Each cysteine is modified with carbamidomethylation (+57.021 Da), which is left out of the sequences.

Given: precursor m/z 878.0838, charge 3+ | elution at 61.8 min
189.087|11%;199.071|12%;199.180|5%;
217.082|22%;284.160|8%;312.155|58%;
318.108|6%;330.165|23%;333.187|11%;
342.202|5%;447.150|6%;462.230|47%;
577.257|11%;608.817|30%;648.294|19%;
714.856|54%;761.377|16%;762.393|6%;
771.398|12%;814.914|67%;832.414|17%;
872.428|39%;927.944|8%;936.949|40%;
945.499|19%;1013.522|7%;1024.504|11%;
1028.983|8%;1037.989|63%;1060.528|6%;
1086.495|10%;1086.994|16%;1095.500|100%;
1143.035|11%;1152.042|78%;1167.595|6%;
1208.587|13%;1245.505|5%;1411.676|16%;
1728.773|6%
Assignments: 189.087 = a2 | 199.071 = b2-18 | 217.082 = b2 | 312.155 = b3-18 | 318.108 = DW[+15.9949] internal | 330.165 = b3 | 333.187 = y3 | 342.202 = ILD internal | 447.150 = DW[+15.9949]E internal | 462.230 = y4 | 577.257 = y5 | 608.817 = y11^2 | 648.294 = y6 | 714.856 = y13^2 | 761.377 = y7 | 762.393 = y14-18^2 | 771.398 = y14^2 | 814.914 = y15^2 | 832.414 = y8 | 872.428 = y16^2 | 927.944 = y17-18^2 | 936.949 = y17^2 | 945.499 = y9 | 1028.983 = y18-18^2 | 1037.989 = y18^2 | 1060.528 = y10 | 1086.495 = y19-18^2 | 1086.994 = y19-17^2 | 1095.500 = y19^2 | 1143.035 = y20-18^2 | 1152.042 = y20^2 | 1208.587 = y21^2 | 1411.676 = y13-17
Peptide call: DTILDW[+15.9949]EDSLPDRDLALADEASR
Estimated confidence: 90%
Other candidates: none
Chemical formula: C111H174N30O44 | Monoisotopic mass: 2631.2300 Da | Mass error: -0.2 ppm | Share of listed intensity explained: 95% | Backbone bonds with an ion: 18 of 22 | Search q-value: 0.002 | Taxon: Homo sapiens | Precursor neutral mass: 2631.230 Da

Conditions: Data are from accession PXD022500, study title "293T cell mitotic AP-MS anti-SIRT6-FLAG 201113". Source species: Homo sapiens. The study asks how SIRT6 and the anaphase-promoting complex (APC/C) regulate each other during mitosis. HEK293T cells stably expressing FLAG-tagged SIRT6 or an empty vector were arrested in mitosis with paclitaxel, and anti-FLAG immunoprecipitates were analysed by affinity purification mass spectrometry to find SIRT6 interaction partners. Sample conditions: strain: HEK293T; material: cells; treatment: paclitaxel (mitotic arrest); time: mitosis; medium: DMEM with 10% fetal bovine serum; extract: anti-FLAG immunoprecipitation, in-gel digest. The digesting enzyme was trypsin. Fragmentation was carried out by HCD, with Q Exactive HF as the instrument.